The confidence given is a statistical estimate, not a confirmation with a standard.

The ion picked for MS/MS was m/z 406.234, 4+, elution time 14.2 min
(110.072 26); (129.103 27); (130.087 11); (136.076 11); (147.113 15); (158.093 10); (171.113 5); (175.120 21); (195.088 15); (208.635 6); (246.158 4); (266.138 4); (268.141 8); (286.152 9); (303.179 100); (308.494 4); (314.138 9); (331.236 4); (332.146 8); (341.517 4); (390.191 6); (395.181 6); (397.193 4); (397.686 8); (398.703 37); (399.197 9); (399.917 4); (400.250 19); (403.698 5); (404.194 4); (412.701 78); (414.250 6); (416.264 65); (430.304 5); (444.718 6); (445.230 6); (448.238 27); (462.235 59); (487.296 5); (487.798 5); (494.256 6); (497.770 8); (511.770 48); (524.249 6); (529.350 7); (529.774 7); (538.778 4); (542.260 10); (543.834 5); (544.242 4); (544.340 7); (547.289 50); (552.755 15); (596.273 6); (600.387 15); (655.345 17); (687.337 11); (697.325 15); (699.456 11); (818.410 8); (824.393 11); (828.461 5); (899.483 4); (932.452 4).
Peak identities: 175.120 y1, 246.158 y2, 303.179 y3, 416.264 y4, 208.635 y4^2, 529.350 y5, 600.387 y6, 699.456 y7, 195.088 b2, 332.146 b3, 445.230 b4, 687.337 b7, 824.393 b8, 412.701 b8^2, 462.235 b9^2, 308.494 b9^3, 511.770 b10^2, 341.517 b10^3, 547.289 b11^2, 158.093 y1-NH3, 286.152 y3-NH3, 314.138 b3-H2O, 403.698 b8-H2O^2, 404.194 b8-NH3^2, 538.778 b11-NH3^2, 110.072 immonium H
Sequences that fit:
* GHHLAGNHVVAIIGAR, 0.99
Theoretical neutral mass: 1620.8961 Da
Intensity explained: 62%
Bond coverage: 12 of 15
From protein: Oxidoreductase, NAD-binding, putative (DVU_2475, Q728X7)
Location: 121-136
Organism: Nitratidesulfovibrio vulgaris
Measured neutral mass: 1620.907 Da
Apparently also in the isolation window: LGDNYLEHEK (3+), giving 147.113 y1, 171.113 b2, 542.260 y4, 655.345 y5, 818.410 y6, 932.452 y7

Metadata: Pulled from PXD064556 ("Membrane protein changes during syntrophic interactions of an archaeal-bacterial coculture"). Species listed for the study: Nitratidesulfovibrio vulgaris str. Hildenborough and Methanococcus maripaludis S2. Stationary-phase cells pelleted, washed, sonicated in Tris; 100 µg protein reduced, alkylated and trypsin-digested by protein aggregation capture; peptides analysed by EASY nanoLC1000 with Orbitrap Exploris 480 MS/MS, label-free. The sample: material: whole cells; medium: CCMA medium, anaerobic, 37 °C; time: stationary phase. Enzyme used for proteolysis: trypsin. Instrument = Orbitrap Exploris 480; fragmentation = HCD.